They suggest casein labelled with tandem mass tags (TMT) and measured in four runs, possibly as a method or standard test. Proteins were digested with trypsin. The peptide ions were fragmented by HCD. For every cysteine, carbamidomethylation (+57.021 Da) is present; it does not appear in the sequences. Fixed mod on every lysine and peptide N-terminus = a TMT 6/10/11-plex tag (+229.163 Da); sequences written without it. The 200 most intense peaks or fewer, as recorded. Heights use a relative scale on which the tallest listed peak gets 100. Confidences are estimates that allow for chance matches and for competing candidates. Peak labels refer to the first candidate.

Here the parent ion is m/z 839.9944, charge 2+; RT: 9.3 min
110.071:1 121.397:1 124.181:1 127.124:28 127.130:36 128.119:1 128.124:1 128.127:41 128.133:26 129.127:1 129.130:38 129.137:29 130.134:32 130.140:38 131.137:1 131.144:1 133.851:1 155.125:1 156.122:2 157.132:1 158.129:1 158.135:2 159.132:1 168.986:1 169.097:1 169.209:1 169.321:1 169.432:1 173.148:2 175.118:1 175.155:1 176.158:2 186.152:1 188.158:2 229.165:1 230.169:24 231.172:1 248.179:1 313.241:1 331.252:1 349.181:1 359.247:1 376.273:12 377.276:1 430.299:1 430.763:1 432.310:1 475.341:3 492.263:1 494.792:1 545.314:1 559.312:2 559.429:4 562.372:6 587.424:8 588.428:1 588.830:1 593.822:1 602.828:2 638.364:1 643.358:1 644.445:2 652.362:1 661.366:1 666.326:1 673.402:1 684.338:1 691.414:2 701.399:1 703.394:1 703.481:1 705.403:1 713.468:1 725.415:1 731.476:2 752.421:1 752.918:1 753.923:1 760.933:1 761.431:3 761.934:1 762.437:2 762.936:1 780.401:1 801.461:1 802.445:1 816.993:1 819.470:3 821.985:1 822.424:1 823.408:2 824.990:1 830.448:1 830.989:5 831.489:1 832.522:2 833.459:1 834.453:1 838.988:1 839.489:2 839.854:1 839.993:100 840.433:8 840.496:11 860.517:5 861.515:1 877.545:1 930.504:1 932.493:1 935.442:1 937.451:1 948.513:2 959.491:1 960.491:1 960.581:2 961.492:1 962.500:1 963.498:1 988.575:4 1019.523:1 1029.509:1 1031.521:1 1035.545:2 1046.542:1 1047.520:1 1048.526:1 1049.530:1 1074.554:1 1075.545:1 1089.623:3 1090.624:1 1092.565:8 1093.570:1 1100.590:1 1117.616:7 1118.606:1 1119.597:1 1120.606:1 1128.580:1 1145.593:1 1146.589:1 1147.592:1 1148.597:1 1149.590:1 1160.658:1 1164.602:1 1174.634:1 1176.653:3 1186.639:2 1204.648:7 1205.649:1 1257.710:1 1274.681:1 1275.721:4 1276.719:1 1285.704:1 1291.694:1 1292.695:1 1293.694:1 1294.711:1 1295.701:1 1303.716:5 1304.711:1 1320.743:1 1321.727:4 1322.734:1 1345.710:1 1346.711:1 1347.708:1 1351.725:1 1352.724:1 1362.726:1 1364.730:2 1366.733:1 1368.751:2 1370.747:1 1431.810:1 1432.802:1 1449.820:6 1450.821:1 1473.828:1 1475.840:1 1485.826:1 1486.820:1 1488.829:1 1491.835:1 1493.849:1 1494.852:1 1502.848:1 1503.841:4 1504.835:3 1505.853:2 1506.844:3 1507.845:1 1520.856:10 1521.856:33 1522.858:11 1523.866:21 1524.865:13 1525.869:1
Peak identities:
ion	m/z
y1 +K	376.273
y2 +V	475.341
y3 +S	562.372
y4 +E	691.414
y5 +Q	819.470
y6 +E	948.513
y7 +S	1035.545
y8 +G	1092.565
b1 +K	587.424
b2 +G	644.445
b3 +S	731.476
b4 +E	860.517
b4 2+	430.763
b5 +Q	988.575
b5 2+	494.792
b6 +E	1117.616
b6 2+	559.312
b7 +S	1204.648
b7 2+	602.828
b8 +V	1303.716
b8 2+	652.362
y1-NH3	359.247
y4-H2O	673.402
y5-H2O	801.461
y5-NH3	802.445
y6-H2O	930.504
y8-H2O	1074.554
b3-H2O	713.468
b6-NH3	1100.590
b7-H2O	1186.639
b7-H2O 2+	593.822
b8-H2O	1285.704
b8-H2O 2+	643.358
a1	559.429
a3	703.481
a4	832.522
a5	960.581
a6	1089.623
a7	1176.653
a8	1275.721
prec-H2O 2+	830.989
prec 2+	839.993
cleaved tag	230.169
tag reporter	127.124
tag reporter	127.130
tag reporter	128.124
tag reporter	128.127
tag reporter	128.133
tag reporter	129.127
tag reporter	129.130
tag reporter	129.137
tag reporter	130.134
tag reporter	130.140
tag reporter	131.137
tag reporter	131.144
cleaved tag M+1	231.172
y1 M+1	377.276
b1 M+1	588.428
prec-H2O 2+ M+1	831.489
prec 2+ M+1	840.496
b4 M+1	861.515
a6 M+1	1090.624
y8 M+1	1093.570
b7 M+1	1205.649
a8 M+1	1276.719
b8 M+1	1304.711
Proposed sequence: KGSEQESVK
Confidence in the match: confident, 99%
PTMs: only the fixed ones
Elemental formula: C64[13C]12H130N15[15N]3O23
Theoretical neutral mass: 1677.9870 Da
Precursor mass error: -7.6 ppm
Explained intensity: 72%
Backbone bonds with an ion: 8 of 8
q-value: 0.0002
Residues the ladder does not order: none